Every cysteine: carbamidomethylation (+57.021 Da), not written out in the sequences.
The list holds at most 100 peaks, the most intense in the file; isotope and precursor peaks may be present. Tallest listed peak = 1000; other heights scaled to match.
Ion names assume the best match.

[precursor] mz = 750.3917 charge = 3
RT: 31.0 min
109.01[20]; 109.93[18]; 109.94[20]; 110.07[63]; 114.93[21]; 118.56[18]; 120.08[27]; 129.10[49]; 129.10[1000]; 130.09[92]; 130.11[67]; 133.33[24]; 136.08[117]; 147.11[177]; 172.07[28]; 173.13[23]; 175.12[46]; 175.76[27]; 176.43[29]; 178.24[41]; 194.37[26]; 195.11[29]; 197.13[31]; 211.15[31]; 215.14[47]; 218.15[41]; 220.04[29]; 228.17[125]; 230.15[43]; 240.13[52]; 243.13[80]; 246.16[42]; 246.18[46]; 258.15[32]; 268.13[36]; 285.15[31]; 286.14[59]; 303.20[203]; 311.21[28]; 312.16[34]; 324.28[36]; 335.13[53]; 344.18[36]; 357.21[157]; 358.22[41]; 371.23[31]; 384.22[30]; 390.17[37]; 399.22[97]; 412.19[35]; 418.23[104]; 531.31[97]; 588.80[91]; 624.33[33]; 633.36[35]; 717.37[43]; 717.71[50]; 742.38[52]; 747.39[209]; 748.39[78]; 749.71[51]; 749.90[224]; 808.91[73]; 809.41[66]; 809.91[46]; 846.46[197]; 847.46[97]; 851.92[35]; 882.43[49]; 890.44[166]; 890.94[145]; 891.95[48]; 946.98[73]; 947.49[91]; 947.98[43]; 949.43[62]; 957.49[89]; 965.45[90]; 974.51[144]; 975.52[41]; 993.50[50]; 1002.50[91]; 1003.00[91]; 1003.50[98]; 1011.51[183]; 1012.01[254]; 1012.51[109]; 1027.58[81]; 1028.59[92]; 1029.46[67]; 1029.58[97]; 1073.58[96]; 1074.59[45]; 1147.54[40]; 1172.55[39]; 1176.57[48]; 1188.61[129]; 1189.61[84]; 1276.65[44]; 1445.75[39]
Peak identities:
129.10 → y1-H2O+
130.09 → y1-NH3+
130.11 → y1-H2O+ iso1
136.08 → immonium Y
147.11 → y1+
172.07 → internal-GN
211.15 → b2-NH3+
215.14 → internal-EL-CO
228.17 → b2+
230.15 → internal-KE-CO
240.13 → internal-KE-H2O
243.13 → internal-EL
246.18 → y2+
258.15 → internal-KE
286.14 → internal-IDG
303.20 → y3+
335.13 → internal-YGN
357.21 → b3+
358.22 → b3+ iso1
371.23 → internal-KEL
418.23 → y4+
531.31 → y5+
588.80 → b10++
633.36 → b5+
717.37 → y19+++
717.71 → y19+++ iso1
747.39 → y7+
748.39 → y7+ iso1
808.91 → y15++
809.41 → y15++ iso1
846.46 → y8+
847.46 → y8+ iso1
890.44 → y16++
890.94 → y16++ iso1
946.98 → y17++
947.49 → y17++ iso1
947.98 → y17++ iso2
957.49 → y9-NH3+
974.51 → y9+
975.52 → y9+ iso1
993.50 → b18-H2O++
1002.50 → b18++
1003.00 → b18++ iso1
1003.50 → b18++ iso2
1011.51 → y18++
1012.01 → y18++ iso1
1012.51 → y18++ iso2
1073.58 → y10+
1074.59 → y10+ iso1
1188.61 → y11+
1189.61 → y11+ iso1
1445.75 → y13+
Ranking:
#1 VKELYGNEKDVQVTDIDGVK (firm)
Mods: none
Elemental formula: C98H161N25O35
Theoretical neutral mass: 2248.1587 Da
Matched intensity: 72%
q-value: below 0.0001
Neutral mass: 2248.153 Da
Residues the ladder does not order: G6-N7, E8-K9, T14-D15

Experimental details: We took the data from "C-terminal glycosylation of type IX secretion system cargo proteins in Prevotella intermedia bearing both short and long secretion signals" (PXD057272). This sample is of Prevotella intermedia ATCC 25611 = DSM 20706 origin. Experimental condition: strain: ATCC 25611; medium: brain-heart infusion and tryptic soy broth with hemin, vitamin K and cysteine; time: 24 h growth. The proteins had been digested by trypsin. Instrument: Orbitrap Fusion Lumos.